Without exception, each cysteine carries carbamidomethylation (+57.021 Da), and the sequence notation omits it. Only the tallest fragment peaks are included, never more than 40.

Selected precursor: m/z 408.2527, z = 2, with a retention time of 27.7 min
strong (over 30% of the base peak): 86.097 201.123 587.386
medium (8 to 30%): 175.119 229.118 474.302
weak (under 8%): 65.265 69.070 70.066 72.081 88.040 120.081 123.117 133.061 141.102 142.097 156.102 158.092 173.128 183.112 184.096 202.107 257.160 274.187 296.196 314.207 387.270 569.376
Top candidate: DILSIVR
Reliability: almost certain, 98%
PTMs: none; Matched intensity: 90%; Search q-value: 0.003; Protein match: SpoVR family protein (Cthe_1203, A3DEQ6); Residues: 240-246; Organism: Acetivibrio thermocellus; Observed mass: 814.491 Da; Residues whose order the peaks leave open: D1-I2
Explained peaks: a2 201.123, immonium L/I 86.097, y5 587.386, y4 474.302, b2 229.118, y1 175.119, y2-17 257.160, y3 387.270, immonium V 72.081, a1 88.040, y2 274.187, y5-18 569.376, y1-17 158.092, a3 314.207

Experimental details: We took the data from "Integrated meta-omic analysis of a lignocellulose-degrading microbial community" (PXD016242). Experimental condition: organism: SEM1b microbial consortium (Ruminiclostridium thermocellum, Coprothermobacter proteolyticus, Methanothermobacter thermautotrophicus and others); material: cells from culture; medium: spruce cellulose medium; time: 18 h. The proteins underwent trypsin digestion. The fragmentation method was HCD, and the measurements were made on Q Exactive.